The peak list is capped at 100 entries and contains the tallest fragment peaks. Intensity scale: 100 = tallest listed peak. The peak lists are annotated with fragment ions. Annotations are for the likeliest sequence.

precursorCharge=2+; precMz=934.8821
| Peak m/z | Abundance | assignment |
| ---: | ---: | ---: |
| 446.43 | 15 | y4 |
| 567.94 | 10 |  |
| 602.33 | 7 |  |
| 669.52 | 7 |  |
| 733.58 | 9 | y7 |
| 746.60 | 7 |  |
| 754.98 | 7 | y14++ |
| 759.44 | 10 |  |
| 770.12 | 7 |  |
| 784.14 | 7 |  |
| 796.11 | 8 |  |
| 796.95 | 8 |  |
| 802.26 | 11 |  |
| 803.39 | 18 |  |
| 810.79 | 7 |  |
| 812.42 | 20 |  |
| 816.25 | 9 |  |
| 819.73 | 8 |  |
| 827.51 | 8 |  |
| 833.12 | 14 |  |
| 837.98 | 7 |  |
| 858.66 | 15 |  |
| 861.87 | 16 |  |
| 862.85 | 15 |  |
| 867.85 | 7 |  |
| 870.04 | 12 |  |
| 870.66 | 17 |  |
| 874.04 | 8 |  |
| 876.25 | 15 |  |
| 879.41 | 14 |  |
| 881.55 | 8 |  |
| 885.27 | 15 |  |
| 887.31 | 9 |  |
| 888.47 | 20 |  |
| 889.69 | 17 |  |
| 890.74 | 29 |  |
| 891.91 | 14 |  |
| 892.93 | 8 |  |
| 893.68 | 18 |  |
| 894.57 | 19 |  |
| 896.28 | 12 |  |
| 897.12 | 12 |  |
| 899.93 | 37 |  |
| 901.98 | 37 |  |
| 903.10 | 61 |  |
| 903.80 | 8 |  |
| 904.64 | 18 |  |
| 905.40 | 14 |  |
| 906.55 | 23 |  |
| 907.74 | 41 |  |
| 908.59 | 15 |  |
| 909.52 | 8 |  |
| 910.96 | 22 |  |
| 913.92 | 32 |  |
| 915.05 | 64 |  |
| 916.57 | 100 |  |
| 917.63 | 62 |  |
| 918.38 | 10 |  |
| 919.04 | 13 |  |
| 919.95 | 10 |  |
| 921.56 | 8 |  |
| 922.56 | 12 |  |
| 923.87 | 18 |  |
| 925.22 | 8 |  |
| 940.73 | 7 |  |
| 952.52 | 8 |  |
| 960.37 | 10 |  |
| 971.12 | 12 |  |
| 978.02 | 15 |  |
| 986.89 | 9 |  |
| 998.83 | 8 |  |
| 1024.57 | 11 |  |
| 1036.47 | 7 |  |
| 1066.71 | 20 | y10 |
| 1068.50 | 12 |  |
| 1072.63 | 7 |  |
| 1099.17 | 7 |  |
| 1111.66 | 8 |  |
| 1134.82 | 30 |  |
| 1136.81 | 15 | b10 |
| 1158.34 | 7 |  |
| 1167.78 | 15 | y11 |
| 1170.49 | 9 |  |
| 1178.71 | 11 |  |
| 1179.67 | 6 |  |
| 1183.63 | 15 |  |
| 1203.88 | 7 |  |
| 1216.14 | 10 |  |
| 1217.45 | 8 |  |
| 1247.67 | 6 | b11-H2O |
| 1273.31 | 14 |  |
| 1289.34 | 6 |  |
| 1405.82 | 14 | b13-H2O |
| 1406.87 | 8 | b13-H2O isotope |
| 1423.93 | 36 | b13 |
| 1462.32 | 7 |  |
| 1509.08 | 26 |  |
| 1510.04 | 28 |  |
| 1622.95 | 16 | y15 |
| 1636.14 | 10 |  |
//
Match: M(ox)VNPEDTAM(ox)DEGTPDSK [probable, 90%]
Modified residues: oxidation on M1 and oxidation on M9
Molecular formula: C73H117N19O34S2
Monoisotopic mass: 1867.7452 Da
Error: +2.4 ppm
Share of listed intensity explained: 10%
Source protein: Armadillo-like repeats domain-containing protein (SELMODRAFT_437286, D8QPW2)
Protein positions: 339-355
Residues whose order the peaks leave open: M1-V2, P4-D6, A8-D10, E11-T13, P14-K17

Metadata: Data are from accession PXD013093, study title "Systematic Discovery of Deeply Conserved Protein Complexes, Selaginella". The sample under study is from Selaginella moellendorffii. Conditions of this sample: run type: fraction series; material: green tissue; extract: native protein extract, size exclusion chromatography; fraction: SEC fraction 20. The proteins underwent trypsin digestion. Data were collected on Orbitrap Fusion Lumos. Fragment masses are of low resolution, good to about 0.5 m/z.